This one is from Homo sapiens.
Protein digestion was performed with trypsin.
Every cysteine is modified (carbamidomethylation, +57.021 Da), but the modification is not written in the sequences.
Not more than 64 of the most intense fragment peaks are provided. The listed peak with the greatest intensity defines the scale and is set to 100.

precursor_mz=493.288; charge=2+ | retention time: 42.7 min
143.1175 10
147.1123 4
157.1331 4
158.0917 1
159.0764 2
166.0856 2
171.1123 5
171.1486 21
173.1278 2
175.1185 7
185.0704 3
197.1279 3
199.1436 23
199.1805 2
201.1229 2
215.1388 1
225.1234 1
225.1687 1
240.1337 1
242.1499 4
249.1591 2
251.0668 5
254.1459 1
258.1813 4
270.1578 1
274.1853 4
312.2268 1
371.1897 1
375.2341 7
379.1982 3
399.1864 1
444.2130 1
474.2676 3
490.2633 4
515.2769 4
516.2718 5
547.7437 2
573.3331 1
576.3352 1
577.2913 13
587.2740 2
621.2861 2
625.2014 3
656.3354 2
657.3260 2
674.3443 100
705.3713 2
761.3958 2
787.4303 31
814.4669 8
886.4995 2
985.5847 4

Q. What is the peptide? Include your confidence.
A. VVLPSDVTR (confidence 0.99)

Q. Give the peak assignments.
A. 158.0917 is y_1-NH3+, 171.1486 is a_2+, 173.1278 is int(VT-CO), 175.1185 is y_1+, 199.1436 is b_2+, 201.1229 is int(VT), 312.2268 is b_3+, 375.2341 is y_3+, 399.1864 is int(PSDV), 490.2633 is y_4+, 577.2913 is y_5+, 656.3354 is y_6-H2O+, 657.3260 is y_6-NH3+, 674.3443 is y_6+, 787.4303 is y_7+, 886.4995 is y_8+

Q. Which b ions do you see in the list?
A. b2 and b3.

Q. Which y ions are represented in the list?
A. y1, y3, y4, y5, y6, y7 and y8.

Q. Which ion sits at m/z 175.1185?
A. m/z 175.1185 is y_1+: the last residue (R), charge 1+.